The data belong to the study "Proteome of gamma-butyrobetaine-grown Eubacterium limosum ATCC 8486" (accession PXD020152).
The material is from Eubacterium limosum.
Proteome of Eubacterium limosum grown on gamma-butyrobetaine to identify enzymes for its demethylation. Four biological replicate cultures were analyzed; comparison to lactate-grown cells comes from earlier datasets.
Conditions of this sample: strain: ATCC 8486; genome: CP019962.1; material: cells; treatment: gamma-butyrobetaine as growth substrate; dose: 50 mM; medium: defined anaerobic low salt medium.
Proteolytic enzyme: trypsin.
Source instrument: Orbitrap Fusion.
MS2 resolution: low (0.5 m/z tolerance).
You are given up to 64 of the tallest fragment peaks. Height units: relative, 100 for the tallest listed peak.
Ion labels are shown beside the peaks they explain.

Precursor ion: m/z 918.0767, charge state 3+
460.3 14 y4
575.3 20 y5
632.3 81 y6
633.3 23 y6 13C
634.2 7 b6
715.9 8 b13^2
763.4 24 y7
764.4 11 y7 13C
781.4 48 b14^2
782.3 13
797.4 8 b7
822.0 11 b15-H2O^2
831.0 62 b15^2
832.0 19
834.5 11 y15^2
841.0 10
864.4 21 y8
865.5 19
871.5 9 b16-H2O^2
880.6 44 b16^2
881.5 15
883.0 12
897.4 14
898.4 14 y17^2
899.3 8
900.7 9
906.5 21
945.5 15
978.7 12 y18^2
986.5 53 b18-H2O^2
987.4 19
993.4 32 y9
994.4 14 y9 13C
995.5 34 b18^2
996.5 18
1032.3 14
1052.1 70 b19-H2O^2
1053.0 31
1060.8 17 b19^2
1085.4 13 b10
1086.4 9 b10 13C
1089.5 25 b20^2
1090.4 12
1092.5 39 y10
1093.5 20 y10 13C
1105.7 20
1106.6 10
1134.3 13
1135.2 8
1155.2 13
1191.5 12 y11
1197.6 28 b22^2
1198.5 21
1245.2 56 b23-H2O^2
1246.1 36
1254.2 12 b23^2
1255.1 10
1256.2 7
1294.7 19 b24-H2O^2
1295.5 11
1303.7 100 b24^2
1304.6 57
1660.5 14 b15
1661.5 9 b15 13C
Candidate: TLTTC[+57.0215]GYC[+57.0215]GAGC[+57.0215]QMVVETMGDTIVK
Estimated confidence: near certain, 99%
Competing matches: none
Mass error: +1.3 ppm
Share of listed intensity explained: 69%
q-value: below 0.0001
Residues whose order the peaks leave open: T1-G6, G9-A10, G11-Q13